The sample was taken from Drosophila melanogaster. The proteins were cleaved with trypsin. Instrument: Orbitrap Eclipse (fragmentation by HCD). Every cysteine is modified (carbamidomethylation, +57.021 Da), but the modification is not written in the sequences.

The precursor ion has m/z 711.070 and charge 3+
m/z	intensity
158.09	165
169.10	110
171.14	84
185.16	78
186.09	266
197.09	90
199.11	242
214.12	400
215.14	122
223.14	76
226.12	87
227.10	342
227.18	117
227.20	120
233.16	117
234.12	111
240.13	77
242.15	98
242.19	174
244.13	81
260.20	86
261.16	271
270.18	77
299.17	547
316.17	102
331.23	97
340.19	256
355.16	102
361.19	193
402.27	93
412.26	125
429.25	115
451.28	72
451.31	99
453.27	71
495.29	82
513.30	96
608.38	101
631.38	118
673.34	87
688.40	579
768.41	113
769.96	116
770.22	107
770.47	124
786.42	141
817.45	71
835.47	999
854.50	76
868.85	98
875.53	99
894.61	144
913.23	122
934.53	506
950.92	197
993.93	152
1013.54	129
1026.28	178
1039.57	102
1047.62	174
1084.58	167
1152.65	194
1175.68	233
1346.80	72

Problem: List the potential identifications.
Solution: NAIITLCGIGALVFGTQAAIK
How sure: 99%
Alternatives: nothing close

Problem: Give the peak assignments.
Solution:
a2 158.09
b2 186.09
internal-IT 215.14
internal-II 227.18
internal-IGA 242.15
y2-H2O 242.19
y2 260.20
b3 299.17
y3 331.23
y4 402.27
b4 412.26
b5-H2O 495.29
b5 513.30
b6-H2O 608.38
y6 631.38
y7 688.40
b7-H2O 768.41
b7 786.42
y8-H2O 817.45
y8 835.47
y9 934.53
b10 1013.54
y10 1047.62
b11 1084.58
y12 1175.68

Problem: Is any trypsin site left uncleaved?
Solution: None.

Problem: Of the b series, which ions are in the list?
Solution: b2, b3, b4, b5, b7, b10 and b11.

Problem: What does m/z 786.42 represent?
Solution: Identity of m/z 786.42: b7 - the first 7 residues (NAIITLC), charge 1+.

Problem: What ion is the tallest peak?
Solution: The peak at m/z 835.47 comes from y8, that is, the last 8 residues (FGTQAAIK), charge 1+.